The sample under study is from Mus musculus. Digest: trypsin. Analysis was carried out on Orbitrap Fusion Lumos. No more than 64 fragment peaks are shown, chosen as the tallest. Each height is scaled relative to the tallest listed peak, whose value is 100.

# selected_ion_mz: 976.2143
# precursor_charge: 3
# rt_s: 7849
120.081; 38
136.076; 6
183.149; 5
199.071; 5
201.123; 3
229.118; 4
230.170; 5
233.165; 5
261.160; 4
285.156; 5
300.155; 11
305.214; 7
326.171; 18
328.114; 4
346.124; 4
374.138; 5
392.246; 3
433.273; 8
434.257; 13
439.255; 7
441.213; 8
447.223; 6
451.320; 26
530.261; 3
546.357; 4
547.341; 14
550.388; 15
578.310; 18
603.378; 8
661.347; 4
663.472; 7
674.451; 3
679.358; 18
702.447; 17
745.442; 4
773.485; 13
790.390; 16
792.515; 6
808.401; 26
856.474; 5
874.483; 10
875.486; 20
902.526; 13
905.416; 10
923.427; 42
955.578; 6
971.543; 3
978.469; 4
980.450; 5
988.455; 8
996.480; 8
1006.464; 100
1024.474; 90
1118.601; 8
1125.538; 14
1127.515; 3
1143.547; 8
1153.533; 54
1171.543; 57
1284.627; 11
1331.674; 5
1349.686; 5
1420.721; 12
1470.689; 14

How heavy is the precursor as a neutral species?
First m/z − 1.00728, then × 3: 2925.621 Da.

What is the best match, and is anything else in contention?
* [TMTpro]-QLGVAESESSGAPIDLLYELVK[TMTpro] 99%

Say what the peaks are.
y_1 451.320
y_2 550.388
y_3 663.472
y_4 792.515
y_5 955.578
b_1 433.273
b_2 546.357
b_3 603.378
b_4 702.447
b_5 773.485
b_6 902.526
b_8 1118.601
b_11 1349.686
b_12 1420.721
y_10-NH3(2+) 745.442
b_7-H2O 971.543
b_11-H2O 1331.674
a_4 674.451
imm(Y) 136.076
whole tag 305.214

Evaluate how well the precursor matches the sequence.
The m/z calculates to 976.2138, so the error is +0.5 ppm.